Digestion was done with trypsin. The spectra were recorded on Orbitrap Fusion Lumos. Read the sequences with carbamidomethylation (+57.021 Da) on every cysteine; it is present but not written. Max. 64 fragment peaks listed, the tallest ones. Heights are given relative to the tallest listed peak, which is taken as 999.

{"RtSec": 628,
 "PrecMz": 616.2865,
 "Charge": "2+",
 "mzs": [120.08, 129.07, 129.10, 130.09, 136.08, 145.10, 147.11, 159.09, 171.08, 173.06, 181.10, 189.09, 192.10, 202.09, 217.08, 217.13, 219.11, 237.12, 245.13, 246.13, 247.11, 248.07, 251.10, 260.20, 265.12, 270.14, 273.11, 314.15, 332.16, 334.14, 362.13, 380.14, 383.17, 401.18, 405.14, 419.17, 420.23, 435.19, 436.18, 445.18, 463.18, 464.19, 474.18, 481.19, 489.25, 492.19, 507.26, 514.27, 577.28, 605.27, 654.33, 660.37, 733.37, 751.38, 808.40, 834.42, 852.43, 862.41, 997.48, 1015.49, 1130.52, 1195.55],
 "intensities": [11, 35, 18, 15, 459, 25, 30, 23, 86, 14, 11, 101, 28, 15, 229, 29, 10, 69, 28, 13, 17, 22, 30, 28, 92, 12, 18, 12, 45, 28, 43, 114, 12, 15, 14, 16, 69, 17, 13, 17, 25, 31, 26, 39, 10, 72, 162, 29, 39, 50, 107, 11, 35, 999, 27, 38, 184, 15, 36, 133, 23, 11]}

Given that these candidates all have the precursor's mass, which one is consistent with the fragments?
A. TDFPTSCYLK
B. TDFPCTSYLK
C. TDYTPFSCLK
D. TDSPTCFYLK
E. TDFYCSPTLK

C, TDYTPFSCLK. Match counts for b and y ions: 5 for A, 5 for B, 12 for C, 5 for D and 5 for E.

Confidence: very high
Annotated peaks: 120.08 (F immonium) | 129.10 (y1-H2O+) | 130.09 (y1-NH3+) | 136.08 (Y immonium) | 147.11 (y1+) | 189.09 (a2+) | 217.08 (b2+) | 217.13 (int. PF-CO) | 237.12 (int. YT-CO) | 245.13 (int. PF) | 247.11 (int. YT-H2O) | 248.07 (int. SC) | 260.20 (y2+) | 265.12 (int. YT) | 314.15 (int. PFS-H2O) | 332.16 (int. PFS) | 362.13 (b3-H2O+) | 380.14 (b3+) | 420.23 (y3+) | 463.18 (b4-H2O+) | 481.19 (b4+) | 489.25 (y4-H2O+) | 492.19 (int. PFSC) | 507.26 (y4+) | 605.27 (int. PFSCL) | 654.33 (y5+) | 733.37 (y6-H2O+) | 751.38 (y6+) | 834.42 (y7-H2O+) | 852.43 (y7+) | 997.48 (y8-H2O+) | 1015.49 (y8+) | 1130.52 (y9+)